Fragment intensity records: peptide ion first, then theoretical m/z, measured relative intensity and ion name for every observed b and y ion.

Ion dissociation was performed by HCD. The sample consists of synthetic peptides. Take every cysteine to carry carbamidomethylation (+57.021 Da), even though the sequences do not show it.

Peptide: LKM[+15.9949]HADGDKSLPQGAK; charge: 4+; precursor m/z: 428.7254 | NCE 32
500.283 : 100% = y5
250.645 : 33% = y5++
275.171 : 24% = y3
700.399 : 14% = y7
147.113 : 13% = y1
403.230 : 11% = y4
550.264 : 10% = b10++
500.775 : 9% = y10++
613.367 : 8% = y6
533.603 : 7% = y15+++
593.807 : 6% = y12++
242.186 : 6% = b2
506.748 : 6% = b9++
526.281 : 5% = b4
558.288 : 5% = y11++
606.806 : 5% = b11++
263.644 : 5% = b4++
662.336 : 5% = y13++
218.150 : 5% = y2
442.700 : 4% = b8++
404.873 : 4% = b11+++
396.207 : 4% = y12+++
884.393 : 4% = b8
299.163 : 4% = b5++
414.751 : 3% = y8++
367.178 : 3% = b10+++
356.676 : 3% = b6++
490.905 : 3% = y14+++
257.127 : 2% = b7+++
712.345 : 2% = b6
735.854 : 2% = y14++
597.318 : 1% = b5
195.114 : 1% = b3++
828.494 : 1% = y8
441.893 : 1% = y13+++
389.222 : 1% = b3
1000.542 : 1% = y10
747.872 : 1% = b14++
437.224 : 1% = b12+++
1186.606 : 1% = y12
1115.569 : 1% = y11
655.332 : 1% = b12++

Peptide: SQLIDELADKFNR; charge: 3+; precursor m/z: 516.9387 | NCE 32
216.098 : 100% = b2
667.359 : 78% = y11++
554.275 : 70% = y9++
610.817 : 68% = y10++
750.389 : 50% = y6
1107.543 : 34% = y9
564.325 : 32% = y4
679.352 : 31% = y5
496.762 : 24% = y8++
863.473 : 20% = y7
432.240 : 19% = y7++
436.230 : 18% = y3
329.182 : 13% = b3
992.516 : 11% = y8
175.119 : 9% = y1
375.698 : 7% = y6++
289.162 : 6% = y2
340.180 : 3% = y5++
282.666 : 3% = y4++
1220.627 : 1% = y10
442.266 : 1% = b4
686.336 : 1% = b6
799.420 : 1% = b7

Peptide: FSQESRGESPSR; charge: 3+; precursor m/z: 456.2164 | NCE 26
610.287 : 100% = y11++
566.771 : 82% = y10++
502.741 : 23% = y9++
438.220 : 16% = y8++
235.108 : 13% = b2
446.236 : 3% = y4
359.204 : 3% = y3

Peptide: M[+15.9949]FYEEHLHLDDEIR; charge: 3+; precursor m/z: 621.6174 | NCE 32
897.442 : 100% = y7
784.871 : 81% = y12++
760.384 : 73% = y6
288.203 : 59% = y2
647.299 : 44% = y5
175.119 : 41% = y1
449.225 : 38% = y7++
532.273 : 37% = y4
703.339 : 37% = y11++
1010.527 : 33% = y8
417.246 : 32% = y3
574.296 : 25% = y9++
858.405 : 24% = y13++
638.818 : 22% = y10++
295.111 : 20% = b2
458.174 : 14% = b3
1147.585 : 10% = y9
505.767 : 10% = y8++
483.705 : 9% = b7++
716.260 : 8% = b5

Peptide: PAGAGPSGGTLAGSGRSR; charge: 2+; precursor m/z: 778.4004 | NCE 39
226.119 : 100% = b3
694.355 : 51% = y16++
630.326 : 51% = y14++
169.097 : 40% = b2
729.874 : 35% = y17++
601.815 : 31% = y13++
297.156 : 29% = b4
175.119 : 29% = y1
1259.645 : 22% = y14
262.151 : 19% = y2
354.177 : 17% = b5
665.845 : 15% = y15++
1018.539 : 14% = y11
1202.624 : 14% = y13
690.364 : 12% = y7
619.327 : 10% = y6
1105.571 : 7% = y12
481.262 : 6% = y10++
803.448 : 6% = y8
866.437 : 5% = b11
562.306 : 5% = y5